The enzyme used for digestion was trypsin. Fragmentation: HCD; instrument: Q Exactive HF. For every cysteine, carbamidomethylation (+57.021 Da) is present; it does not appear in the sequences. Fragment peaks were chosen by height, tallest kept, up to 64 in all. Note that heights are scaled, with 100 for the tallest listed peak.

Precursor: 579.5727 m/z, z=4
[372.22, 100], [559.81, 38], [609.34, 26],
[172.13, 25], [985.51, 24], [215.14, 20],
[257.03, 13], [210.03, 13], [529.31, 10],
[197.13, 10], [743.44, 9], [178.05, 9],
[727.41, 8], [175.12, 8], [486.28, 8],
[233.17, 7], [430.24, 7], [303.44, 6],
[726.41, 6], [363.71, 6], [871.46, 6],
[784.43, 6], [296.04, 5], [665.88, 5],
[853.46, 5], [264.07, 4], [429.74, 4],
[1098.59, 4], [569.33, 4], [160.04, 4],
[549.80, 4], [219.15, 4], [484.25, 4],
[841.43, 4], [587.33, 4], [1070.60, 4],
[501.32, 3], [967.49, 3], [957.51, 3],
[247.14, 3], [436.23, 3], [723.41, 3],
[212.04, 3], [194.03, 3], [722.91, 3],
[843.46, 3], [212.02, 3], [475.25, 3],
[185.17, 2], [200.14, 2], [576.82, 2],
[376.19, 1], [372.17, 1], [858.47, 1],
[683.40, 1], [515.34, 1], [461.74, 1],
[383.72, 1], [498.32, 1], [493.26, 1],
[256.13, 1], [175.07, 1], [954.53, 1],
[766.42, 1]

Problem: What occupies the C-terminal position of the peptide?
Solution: Arginine (R).

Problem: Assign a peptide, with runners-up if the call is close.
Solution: SSVRVPTGSNLVFIDPMALRR
Est. probability: 99%

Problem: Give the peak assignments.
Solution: 175.07: b2, 175.12: y1, 197.13: int(VP), 219.15: int(VF-CO), 247.14: int(VF), 256.13: b3-H2O, 363.71: y6-NH3^2, 372.22: y6^2, 376.19: int(FID), 383.72: b8-H2O^2, 429.74: y7^2, 430.24: b4, 436.23: b9^2, 475.25: int(VFID), 484.25: b10-H2O^2, 486.28: y8^2, 493.26: b10^2, 498.32: y4-NH3, 501.32: a5, 515.34: y4, 529.31: b5, 549.80: b11^2, 559.81: y9^2, 569.33: int(PMALR), 609.34: y10^2, 665.88: y11^2, 722.91: y12^2, 723.41: y12^2 13C, 726.41: y6-NH3, 727.41: b7, 743.44: y6, 766.42: y13^2, 784.43: b8, 841.43: y7-NH3, 843.46: a9, 853.46: b9-H2O, 858.47: y7, 871.46: b9, 954.53: y8-NH3, 957.51: a10, 967.49: b10-H2O, 985.51: b10, 1070.60: a11, 1098.59: b11

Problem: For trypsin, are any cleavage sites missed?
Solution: Missed cleavage count: 2; located after R4 and R20.